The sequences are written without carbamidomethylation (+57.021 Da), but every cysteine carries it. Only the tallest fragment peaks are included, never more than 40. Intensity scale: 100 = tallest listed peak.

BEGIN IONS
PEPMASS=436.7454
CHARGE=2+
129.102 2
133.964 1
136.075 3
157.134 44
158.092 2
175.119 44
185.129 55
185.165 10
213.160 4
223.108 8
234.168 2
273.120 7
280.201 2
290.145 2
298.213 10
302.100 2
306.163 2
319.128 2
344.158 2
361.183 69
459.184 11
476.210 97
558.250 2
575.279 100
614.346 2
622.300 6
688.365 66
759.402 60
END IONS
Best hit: IAIVN[Deamidated]ADR
Certainty: 0.99
Mods: deamidation on N5 | Chemical formula: C37H65N11O13 | Monoisotopic mass: 871.4763 Da | Bond coverage: 7 of 7 | Neutral mass: 871.476 Da | Residues the ladder does not order: none
Interpreted peaks: 157.134 (a2) | 158.092 (y1-NH3) | 175.119 (y1) | 185.129 (b2) | 185.165 (IV-CO internal) | 213.160 (IV internal) | 273.120 (y2-NH3) | 280.201 (b3-H2O) | 290.145 (y2) | 298.213 (b3) | 302.100 (N[Deamidated]AD internal) | 344.158 (y3-NH3) | 361.183 (y3) | 459.184 (y4-NH3) | 476.210 (y4) | 558.250 (y5-NH3) | 575.279 (y5) | 688.365 (y6) | 759.402 (y7)

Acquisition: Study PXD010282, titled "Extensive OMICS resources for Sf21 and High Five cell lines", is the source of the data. Species listed for the study: Spodoptera frugiperda and Trichoplusia ni. Recorded for this sample: strain: High Five; material: cells; extract: tryptic peptides, high pH reversed-phase prefractionated; method: MaxQuant Andromeda peak list, HCD FTMS. Protein cleavage by trypsin. Fragment peaks have been charge-reduced to 1+ wherever their charge could be determined.